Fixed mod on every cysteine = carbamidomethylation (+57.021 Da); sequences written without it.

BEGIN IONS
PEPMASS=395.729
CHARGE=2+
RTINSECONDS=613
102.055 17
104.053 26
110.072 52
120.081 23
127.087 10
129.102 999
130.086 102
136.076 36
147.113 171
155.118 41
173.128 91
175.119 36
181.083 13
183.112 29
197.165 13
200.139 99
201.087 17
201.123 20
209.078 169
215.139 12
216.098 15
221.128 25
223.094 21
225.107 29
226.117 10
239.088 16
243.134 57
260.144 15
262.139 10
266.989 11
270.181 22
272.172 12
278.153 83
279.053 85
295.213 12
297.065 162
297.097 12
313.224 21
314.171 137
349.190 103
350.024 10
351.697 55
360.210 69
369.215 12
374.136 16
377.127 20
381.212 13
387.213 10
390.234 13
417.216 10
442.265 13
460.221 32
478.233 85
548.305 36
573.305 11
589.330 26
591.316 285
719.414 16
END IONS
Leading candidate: AKIEAMK, probability 99%
Mods: none
Elemental formula: C34H63N9O10S
Matched intensity: 67%
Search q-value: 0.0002
Residues the ladder does not order: none
Assigned peaks: 147.113 y1, 278.153 y2, 349.190 y3, 478.233 y4, 591.316 y5, 719.414 y6, 360.210 y6++, 200.139 b2, 313.224 b3, 442.265 b4, 129.102 y1-H2O, 130.086 y1-NH3, 260.144 y2-H2O, 460.221 y4-H2O, 573.305 y5-H2O, 351.697 y6-NH3++, 183.112 b2-NH3, 295.213 b3-H2O, 387.213 precursor-NH3++, 314.171 internal-IEA, 102.055 immonium E, 104.053 immonium M

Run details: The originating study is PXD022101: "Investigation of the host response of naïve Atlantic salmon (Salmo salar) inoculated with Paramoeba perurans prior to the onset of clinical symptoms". This one is from Salmo salar. Recorded for this sample: material: blood serum. Proteolysis: trypsin. The fragmentation method was HCD, and the measurements were made on Q Exactive.